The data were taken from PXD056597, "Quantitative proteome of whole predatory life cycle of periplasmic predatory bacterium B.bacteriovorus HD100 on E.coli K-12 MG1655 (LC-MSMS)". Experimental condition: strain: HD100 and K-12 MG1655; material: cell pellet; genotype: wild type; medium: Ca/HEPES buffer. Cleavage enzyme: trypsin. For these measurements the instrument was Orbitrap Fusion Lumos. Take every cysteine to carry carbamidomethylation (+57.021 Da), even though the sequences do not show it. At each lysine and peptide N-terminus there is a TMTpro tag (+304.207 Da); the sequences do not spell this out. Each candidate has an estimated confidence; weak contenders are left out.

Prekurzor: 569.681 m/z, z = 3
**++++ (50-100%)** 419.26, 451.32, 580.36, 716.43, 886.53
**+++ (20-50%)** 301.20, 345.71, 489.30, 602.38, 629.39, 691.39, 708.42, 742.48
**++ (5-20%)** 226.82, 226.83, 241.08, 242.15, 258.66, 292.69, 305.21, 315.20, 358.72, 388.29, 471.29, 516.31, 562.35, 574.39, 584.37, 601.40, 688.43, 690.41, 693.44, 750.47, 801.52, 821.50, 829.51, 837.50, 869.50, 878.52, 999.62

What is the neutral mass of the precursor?
1706.021 Da. Working: subtract the proton mass 1.00728 from the m/z, then multiply by 3.

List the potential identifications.
NPILQSGLEK
Probability: 0.99

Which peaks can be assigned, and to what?
451.32 y1
580.36 y2
693.44 y3
750.47 y4
837.50 y5
419.26 b1
516.31 b2
629.39 b3
742.48 b4
562.35 y2-H2O
601.40 a3
242.15 int(LQ)
305.21 whole tag
Probably mixed in: PSINIGIQEK/3 at m/z 569.68, with b2 489.30, b3 602.38, y3 708.42, b4 716.43, y4 821.50, b5 829.51, y5 878.52, b6 886.53, b7 999.62